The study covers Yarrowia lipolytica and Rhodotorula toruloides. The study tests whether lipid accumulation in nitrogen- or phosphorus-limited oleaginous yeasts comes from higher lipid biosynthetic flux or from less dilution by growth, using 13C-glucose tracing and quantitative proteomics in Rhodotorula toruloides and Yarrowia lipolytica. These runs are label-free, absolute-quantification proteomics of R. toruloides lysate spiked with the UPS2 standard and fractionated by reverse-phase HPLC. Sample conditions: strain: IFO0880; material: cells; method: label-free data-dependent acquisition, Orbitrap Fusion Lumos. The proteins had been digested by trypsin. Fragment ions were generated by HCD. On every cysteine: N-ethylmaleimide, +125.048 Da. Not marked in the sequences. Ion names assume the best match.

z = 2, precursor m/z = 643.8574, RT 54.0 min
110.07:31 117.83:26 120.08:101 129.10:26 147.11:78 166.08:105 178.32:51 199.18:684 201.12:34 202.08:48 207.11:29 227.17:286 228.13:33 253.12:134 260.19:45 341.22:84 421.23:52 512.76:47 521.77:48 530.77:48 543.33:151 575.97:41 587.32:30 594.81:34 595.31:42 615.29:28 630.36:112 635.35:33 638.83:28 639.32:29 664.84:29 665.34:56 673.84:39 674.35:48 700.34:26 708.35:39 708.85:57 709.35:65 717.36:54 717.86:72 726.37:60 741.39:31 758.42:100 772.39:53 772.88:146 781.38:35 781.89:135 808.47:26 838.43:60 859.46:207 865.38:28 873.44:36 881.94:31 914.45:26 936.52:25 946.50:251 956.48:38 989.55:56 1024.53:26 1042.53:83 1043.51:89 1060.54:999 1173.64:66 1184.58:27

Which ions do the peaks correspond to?
* 129.10 = y1-H2O
* 147.11 = y1
* 199.18 = a2
* 202.08 = NS internal
* 227.17 = b2
* 228.13 = IN internal
* 260.19 = y2
* 341.22 = b3
* 421.23 = y7-H2O^2
* 521.77 = y9-H2O^2
* 530.77 = y9^2
* 543.33 = y4
* 587.32 = y10^2
* 630.36 = y5
* 635.35 = prec-NH3^2
* 726.37 = b7-H2O
* 741.39 = y6-NH3
* 758.42 = y6
* 859.46 = y7
* 946.50 = y8
* 1042.53 = y9-H2O
* 1043.51 = y9-NH3
* 1060.54 = y9
* 1173.64 = y10

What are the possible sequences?
  LINSTQSPWLK, 99%

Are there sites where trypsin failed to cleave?
It has none.

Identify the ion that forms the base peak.
m/z 1060.54 corresponds to y9, i.e. the last 9 residues (NSTQSPWLK), charge 1+.

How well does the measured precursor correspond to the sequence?
The mass error is -2.2 ppm, as the calculated m/z is 643.8588.